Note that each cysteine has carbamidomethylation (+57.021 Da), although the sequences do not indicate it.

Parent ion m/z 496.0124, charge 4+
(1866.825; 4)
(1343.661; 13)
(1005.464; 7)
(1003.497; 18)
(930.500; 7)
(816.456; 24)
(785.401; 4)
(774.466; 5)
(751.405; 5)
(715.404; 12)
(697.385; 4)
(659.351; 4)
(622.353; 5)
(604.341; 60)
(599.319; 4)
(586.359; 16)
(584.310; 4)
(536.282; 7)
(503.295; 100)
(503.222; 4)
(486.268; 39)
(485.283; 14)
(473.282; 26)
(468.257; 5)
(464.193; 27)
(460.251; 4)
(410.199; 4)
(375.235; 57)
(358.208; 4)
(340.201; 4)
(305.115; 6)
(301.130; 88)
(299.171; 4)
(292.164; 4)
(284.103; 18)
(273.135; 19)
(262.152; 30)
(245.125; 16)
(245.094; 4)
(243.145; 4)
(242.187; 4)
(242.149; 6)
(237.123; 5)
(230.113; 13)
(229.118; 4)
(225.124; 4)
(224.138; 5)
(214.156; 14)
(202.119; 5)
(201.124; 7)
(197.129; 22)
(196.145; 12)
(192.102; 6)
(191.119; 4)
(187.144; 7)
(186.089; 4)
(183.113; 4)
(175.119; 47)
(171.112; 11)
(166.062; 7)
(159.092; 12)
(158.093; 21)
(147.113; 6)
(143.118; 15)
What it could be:
* YHYKPSVAGLNFTQLSR (99%)
Modifications: none
Error: -0.6 ppm
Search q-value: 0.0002
Protein: Cytochrome b-c1 complex subunit 10 (BJF96_g8413, A0A2J8BU46)
Precursor neutral mass: 1980.020 Da
Order taken from the database: Y1-H2, K4-G9, L10-N11
Marked peaks:
- int VA-CO, 143.118
- y(1)-NH3, 158.093
- int VA, 171.112
- y(1), 175.119
- int LS-H2O, 183.113
- int LS, 201.124
- int TQ-CO, 202.119
- int QL-CO, 214.156
- int TQ, 230.113
- int QL, 242.149
- y(4)-H2O++, 243.145
- y(2)-NH3, 245.125
- y(2), 262.152
- a(2), 273.135
- int YK, 292.164
- b(2), 301.130
- y(3)-NH3, 358.208
- y(3), 375.235
- b(3), 464.193
- y(4)-H2O, 485.283
- y(4)-NH3, 486.268
- y(4), 503.295
- y(5), 604.341
- y(6), 751.405
- b(9), 1003.497

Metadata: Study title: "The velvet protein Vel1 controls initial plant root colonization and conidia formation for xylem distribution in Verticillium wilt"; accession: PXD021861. Origin (species): Verticillium dahliae JR2. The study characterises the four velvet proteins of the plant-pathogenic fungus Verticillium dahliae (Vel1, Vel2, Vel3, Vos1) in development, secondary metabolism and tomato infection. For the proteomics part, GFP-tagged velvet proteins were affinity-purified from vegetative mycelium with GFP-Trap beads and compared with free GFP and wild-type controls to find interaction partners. Experimental condition: strain: JR2; material: mycelium; medium: potato dextrose medium; time: 72 h growth; extract: GFP-Trap affinity pull-down. Enzyme used for proteolysis: trypsin. Measurements were performed with Q Exactive HF as the instrument. Note that fragments of known charge are reported as if singly charged.